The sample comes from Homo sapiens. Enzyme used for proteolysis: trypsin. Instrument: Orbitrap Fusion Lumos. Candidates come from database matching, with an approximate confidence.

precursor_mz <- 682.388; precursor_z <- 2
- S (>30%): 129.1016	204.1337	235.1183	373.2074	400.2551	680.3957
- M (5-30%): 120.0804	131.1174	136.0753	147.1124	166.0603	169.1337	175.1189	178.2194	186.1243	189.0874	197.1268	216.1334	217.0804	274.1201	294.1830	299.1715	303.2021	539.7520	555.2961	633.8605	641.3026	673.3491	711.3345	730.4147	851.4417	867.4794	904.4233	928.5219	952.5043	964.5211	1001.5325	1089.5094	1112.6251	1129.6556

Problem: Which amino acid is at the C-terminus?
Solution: Residue: lysine (K).

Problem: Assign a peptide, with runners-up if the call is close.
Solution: PHKDYPLIPVGK, near certain, 99%

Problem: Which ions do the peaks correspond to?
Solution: 129.1016 (y1-H2O); 136.0753 (immonium Y); 147.1124 (y1); 169.1337 (PV-CO internal); 186.1243 (y2-H2O); 197.1268 (PV internal); 204.1337 (y2); 235.1183 (b2); 303.2021 (y3); 400.2551 (y4); 633.8605 (y11^2); 641.3026 (b5); 851.4417 (b7); 964.5211 (b8); 1112.6251 (y10-NH3); 1129.6556 (y10)

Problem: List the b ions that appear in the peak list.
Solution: b2, b5, b7 and b8.